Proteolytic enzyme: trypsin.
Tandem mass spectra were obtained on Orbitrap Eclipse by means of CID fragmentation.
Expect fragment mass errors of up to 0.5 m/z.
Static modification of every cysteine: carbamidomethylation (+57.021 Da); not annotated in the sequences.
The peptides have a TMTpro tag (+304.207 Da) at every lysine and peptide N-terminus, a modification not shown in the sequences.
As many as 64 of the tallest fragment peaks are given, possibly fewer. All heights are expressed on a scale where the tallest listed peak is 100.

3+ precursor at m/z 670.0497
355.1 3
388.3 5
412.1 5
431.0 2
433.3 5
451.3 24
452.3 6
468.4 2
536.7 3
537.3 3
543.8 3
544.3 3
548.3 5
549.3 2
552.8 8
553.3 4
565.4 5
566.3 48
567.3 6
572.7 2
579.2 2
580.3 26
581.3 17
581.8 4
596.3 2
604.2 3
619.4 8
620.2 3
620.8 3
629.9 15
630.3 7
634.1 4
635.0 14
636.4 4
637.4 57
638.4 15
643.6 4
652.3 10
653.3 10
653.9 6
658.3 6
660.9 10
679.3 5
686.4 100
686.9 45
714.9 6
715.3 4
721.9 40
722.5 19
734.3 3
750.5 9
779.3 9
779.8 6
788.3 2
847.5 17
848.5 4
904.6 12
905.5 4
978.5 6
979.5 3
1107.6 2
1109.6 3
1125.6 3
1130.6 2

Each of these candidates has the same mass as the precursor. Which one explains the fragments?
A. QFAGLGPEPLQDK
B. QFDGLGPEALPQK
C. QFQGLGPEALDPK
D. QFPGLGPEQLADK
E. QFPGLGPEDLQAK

Pick D, QFPGLGPEQLADK.

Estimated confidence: firm
Annotation: 451.3 -> y1 | 566.3 -> y2 | 637.4 -> y3 | 750.5 -> y4 | 552.8 -> y7 2+ | 714.9 -> y11 2+ | 580.3 -> b2 | 847.5 -> b5 | 904.6 -> b6 | 1130.6 -> b8 | 629.9 -> b9 2+ | 686.4 -> b10 2+ | 721.9 -> b11 2+ | 548.3 -> y2-H2O | 619.4 -> y3-H2O | 779.3 -> b12 2+ or y12-H2O 2+ | 452.3 -> y1 iso1 | 567.3 -> y2 iso1 | 620.2 -> y3-H2O iso1 | 638.4 -> y3 iso1 | 848.5 -> b5 iso1 | 905.5 -> b6 iso1